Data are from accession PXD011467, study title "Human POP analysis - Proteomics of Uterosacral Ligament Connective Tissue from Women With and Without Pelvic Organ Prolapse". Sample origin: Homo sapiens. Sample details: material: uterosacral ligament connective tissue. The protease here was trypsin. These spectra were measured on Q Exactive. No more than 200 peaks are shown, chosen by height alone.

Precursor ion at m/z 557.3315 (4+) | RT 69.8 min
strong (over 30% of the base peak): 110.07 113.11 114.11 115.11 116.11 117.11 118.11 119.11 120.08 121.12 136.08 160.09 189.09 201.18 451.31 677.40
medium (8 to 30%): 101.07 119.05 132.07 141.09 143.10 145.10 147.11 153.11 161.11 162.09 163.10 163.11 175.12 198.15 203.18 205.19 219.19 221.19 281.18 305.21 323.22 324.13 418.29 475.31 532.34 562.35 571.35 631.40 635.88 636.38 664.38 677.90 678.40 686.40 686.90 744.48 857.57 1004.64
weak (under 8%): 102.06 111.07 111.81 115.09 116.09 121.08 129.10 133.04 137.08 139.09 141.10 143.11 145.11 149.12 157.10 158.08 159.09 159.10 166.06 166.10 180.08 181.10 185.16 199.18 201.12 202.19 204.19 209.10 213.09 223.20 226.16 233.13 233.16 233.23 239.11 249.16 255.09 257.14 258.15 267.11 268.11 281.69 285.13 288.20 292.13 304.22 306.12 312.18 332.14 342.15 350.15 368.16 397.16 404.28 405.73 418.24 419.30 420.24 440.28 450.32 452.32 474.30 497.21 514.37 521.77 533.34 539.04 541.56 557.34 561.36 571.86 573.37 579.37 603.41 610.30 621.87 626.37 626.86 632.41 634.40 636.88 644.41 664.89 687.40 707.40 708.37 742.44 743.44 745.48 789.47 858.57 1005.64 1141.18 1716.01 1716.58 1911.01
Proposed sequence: [iTRAQ8plex]-IGGVILFHETLYQK[iTRAQ8plex]
Estimated probability: 0.99
Modified residues: an iTRAQ 8-plex tag on the N-terminus and an iTRAQ 8-plex tag on K14
Formula: C91[13C]14H168N24[15N]2O26
Theoretical neutral mass: 2225.3033 Da
Precursor error: -2.9 ppm
Explained intensity: 59%
Bonds covered: 13 of 13
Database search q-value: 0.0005
Specificity: one end was not made by the enzyme
Stretches of unproven order: none
Fragment assignments:
451.31: y1
226.16: y1++
579.37: y2
742.44: y3
418.29: b1
475.31: b2
532.34: b3
631.40: b4
744.48: b5
857.57: b6
1004.64: b7
571.35: b8++
635.88: b9++
686.40: b10++
561.36: y2-H2O
562.35: y2-NH3
626.86: b9-H2O++
677.40: b10-H2O++
603.41: a4
129.10: int GV-CO
157.10: int GV
239.11: int HE-CO
257.14: int FH-CO
267.11: int HE
285.13: int FH
292.13: int YQ
350.15: int HET-H2O
368.16: int HET
101.07: Q immonium
102.06: E immonium
110.07: H immonium
136.08: Y immonium
305.21: cleaved tag
113.11: reporter ion
114.11: reporter ion
115.11: reporter ion
116.11: reporter ion
117.11: reporter ion
118.11: reporter ion
119.11: reporter ion
121.12: reporter ion
111.07: H immonium isotope
137.08: Y immonium isotope
419.30: b1 isotope
452.32: y1 isotope
533.34: b3 isotope
571.86: b8++ isotope
632.41: b4 isotope
636.38: b9++ isotope
636.88: b9++ 2nd isotope
677.90: b10-H2O++ isotope
678.40: b10-H2O++ 2nd isotope
686.90: b10++ isotope
687.40: b10++ 2nd isotope
743.44: y3 isotope
745.48: b5 isotope
858.57: b6 isotope